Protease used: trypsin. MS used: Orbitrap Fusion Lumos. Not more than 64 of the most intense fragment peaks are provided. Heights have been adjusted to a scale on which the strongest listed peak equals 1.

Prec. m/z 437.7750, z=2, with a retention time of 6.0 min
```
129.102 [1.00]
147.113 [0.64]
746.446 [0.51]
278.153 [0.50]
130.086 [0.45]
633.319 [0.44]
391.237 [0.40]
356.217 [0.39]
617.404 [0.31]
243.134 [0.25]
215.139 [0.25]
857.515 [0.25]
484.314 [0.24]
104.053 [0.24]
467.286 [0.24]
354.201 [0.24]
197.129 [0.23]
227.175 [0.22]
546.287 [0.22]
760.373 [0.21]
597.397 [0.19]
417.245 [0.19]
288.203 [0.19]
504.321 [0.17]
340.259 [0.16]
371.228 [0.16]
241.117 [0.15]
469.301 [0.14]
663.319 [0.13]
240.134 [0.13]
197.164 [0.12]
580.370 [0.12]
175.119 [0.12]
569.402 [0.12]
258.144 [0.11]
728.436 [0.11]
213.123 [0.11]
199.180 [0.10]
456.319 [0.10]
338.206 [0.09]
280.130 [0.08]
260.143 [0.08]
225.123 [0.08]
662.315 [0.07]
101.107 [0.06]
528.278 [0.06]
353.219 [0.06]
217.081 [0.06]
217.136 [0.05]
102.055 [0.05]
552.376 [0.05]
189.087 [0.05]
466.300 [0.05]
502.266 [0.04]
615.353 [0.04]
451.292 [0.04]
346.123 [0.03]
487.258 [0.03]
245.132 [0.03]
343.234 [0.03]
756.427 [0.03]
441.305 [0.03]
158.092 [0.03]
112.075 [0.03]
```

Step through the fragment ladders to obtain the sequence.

With m/z 437.7750 and charge 2+, the precursor has a neutral mass of 873.535 Da.

y ladder (C-terminus first), start = water + proton (19.018):
y1 147.113: +128.095 = K
y2 278.153: +131.040 = M
y3 391.237: +113.084 = L/I
y4 504.321: +113.084 = L/I
y5 617.404: +113.083 = L/I
y6 746.446: +129.042 = E
Last y ion to whole peptide (MH+): 128.10 = K

b ladder, read from the N-terminal end, beginning with a proton (1.007):
b2 258.144: +257.137 = tentatively E + K, or R + T, order unknown
b3 371.228: +113.084 = L/I
b4 484.314: +113.086 = L/I
b5 597.397: +113.083 = L/I
b6 728.436: +131.039 = M
MH+ less water exceeds the last b ion by 128.10, corresponding to K

It matches KELILMK, which is 873.536 Da by calculation. The masses do not tell L from I, so that choice is not read from the ladders.

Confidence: firm, 99%
Labelled peaks:
  129.102 y1-H2O
  147.113 y1
  746.446 y6
  278.153 y2
  130.086 y1-NH3
  391.237 y3
  356.217 ELI internal
  617.404 y5
  243.134 EL internal
  215.139 EL-CO internal
  484.314 b4
  104.053 imm M
  467.286 b4-NH3
  354.201 b3-NH3
  227.175 LI internal
  597.397 b5
  504.321 y4
  340.259 LIL internal
  371.228 b3
  241.117 b2-NH3
  469.301 ELIL internal
  240.134 b2-H2O
  580.370 b5-NH3
  569.402 a5
  258.144 b2
  728.436 b6
  199.180 LI-CO internal
  456.319 a4
  338.206 ELI-H2O internal
  260.143 y2-H2O
  225.123 EL-H2O internal
  101.107 a1
  353.219 b3-H2O
  217.136 LM-CO internal
  102.055 imm E
  466.300 b4-H2O
  245.132 LM internal
  343.234 a3